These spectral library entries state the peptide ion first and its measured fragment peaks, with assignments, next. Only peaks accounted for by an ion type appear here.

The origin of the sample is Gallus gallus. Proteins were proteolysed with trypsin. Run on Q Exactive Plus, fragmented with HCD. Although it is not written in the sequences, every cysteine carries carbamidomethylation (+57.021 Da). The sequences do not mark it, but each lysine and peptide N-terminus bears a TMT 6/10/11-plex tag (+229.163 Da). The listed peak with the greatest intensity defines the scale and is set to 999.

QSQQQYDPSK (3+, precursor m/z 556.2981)
101.071 339 imm Q
136.076 339 imm Y
230.170 766 cleaved tag
257.124 107 int QQ
280.683 272 y3^2+
330.232 63 a1
358.227 204 b1
376.275 452 y1
445.257 163 b2
463.307 324 y2
545.323 87 a3
560.360 999 y3
573.319 398 b3
673.377 74 a4
675.386 150 y4
701.377 303 b4
829.431 172 b5
Conf.: confident

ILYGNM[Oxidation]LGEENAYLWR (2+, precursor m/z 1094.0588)
136.076 37 imm Y
159.091 35 imm W
175.118 107 y1
230.170 376 cleaved tag
315.259 214 a1
343.253 370 b1
344.171 54 y2-NH3
428.341 40 a2
456.337 270 b2
474.280 29 y3
591.405 46 a3
619.400 135 b3
637.340 32 y4
676.420 42 b4
708.383 28 y5
762.473 38 a5
790.462 69 b5
822.422 63 y6
873.505 38 b6-CH4SO
951.460 58 y7
1062.059 593 prec-CH4SO^2+
1062.558 999 prec-CH4SO^2+ M+1
1137.528 77 y9
1250.621 43 y10
1447.699 31 y12-CH4SO
1504.718 85 y13-CH4SO
1780.866 73 y15-CH4SO
Conf.: confident

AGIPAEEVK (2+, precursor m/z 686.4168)
102.055 29 imm E
169.098 31 int PA
230.170 503 cleaved tag
273.211 99 a1
298.139 38 int PAE
301.207 191 b1
330.233 52 a2
358.228 639 b2
376.275 335 y1
427.182 88 int PAEE
443.317 554 a3
471.312 814 b3
475.343 165 y2
604.385 120 y3
639.399 46 b5
677.404 42 prec-H2O^2+
733.432 99 y4
768.447 75 b6
804.464 92 y5
869.490 33 a7
883.506 47 y6-H2O
897.491 136 b7
901.518 999 y6
996.554 92 b8
1071.626 112 y8
Conf.: confident